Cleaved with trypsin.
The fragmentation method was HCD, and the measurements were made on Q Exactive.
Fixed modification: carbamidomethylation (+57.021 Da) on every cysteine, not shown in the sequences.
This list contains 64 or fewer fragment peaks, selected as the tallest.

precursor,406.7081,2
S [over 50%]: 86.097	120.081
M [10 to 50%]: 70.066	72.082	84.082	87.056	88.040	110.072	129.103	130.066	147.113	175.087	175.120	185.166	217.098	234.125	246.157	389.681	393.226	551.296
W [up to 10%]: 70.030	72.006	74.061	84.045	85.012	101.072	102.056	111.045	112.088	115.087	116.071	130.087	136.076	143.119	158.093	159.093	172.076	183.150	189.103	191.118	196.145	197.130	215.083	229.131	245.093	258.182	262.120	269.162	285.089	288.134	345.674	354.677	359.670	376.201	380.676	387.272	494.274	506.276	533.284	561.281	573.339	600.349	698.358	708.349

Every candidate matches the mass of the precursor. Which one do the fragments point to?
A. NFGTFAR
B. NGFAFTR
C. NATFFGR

NFGTFAR, choice A. b and y ions matched in the spectrum: 7 for A, 3 for B and 2 for C.

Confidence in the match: near certain
Peak annotations:
  175.120 y1
  246.157 y2
  393.226 y3
  494.274 y4
  551.296 y5
  698.358 y6
  262.120 b2
  158.093 y1-17
  229.131 y2-17
  376.201 y3-17
  533.284 y5-18
  245.093 b2-17
  87.056 a1
  234.125 a2
  74.061 T immonium
  112.088 R-17 immonium
  120.081 F immonium